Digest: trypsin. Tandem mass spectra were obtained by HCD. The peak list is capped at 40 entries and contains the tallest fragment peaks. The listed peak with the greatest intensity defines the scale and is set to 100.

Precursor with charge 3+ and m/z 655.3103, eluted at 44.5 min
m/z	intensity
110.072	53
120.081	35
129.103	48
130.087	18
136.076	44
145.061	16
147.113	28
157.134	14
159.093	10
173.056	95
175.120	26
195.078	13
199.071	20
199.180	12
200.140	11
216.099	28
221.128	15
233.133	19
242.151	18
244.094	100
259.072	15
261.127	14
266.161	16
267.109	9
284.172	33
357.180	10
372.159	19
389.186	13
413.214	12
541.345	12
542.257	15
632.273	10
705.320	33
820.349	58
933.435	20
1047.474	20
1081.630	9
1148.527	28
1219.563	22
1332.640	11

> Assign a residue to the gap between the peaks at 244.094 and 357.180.
Difference 113.086, in line with leucine or isoleucine (L/I) (residue mass 113.084).

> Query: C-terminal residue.
Lysine, symbol K.

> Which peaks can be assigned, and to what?
y1 +K = 147.113, y2 +H = 284.172, y3 +E = 413.214, y4 +E = 542.257, y5 +Y = 705.320, y6 +D = 820.349, y7 +I = 933.435, y8 +N = 1047.474, y9 +T = 1148.527, y10 +A = 1219.563, y11 +L = 1332.640, b2 +DG = 173.056, b3 +A = 244.094, b4 +L = 357.180, b6 +QM(+15.99) = 632.273, y1-H2O = 129.103, y1-NH3 = 130.087, y2-H2O = 266.161, a2 = 145.061, a3 = 216.099, int. M(+15.99)L-CO = 233.133, int. LQ = 242.151, int. M(+15.99)L = 261.127, int. EH = 267.109, int. LQM(+15.99) = 389.186, H immonium = 110.072, Y immonium = 136.076

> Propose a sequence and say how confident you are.
DGALQM(+15.99)LATNIDYEEHK (near certain)

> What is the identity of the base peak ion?
Ion: b3. m/z: 244.094. Corresponds to the first 3 residues (DGA), charge 1+.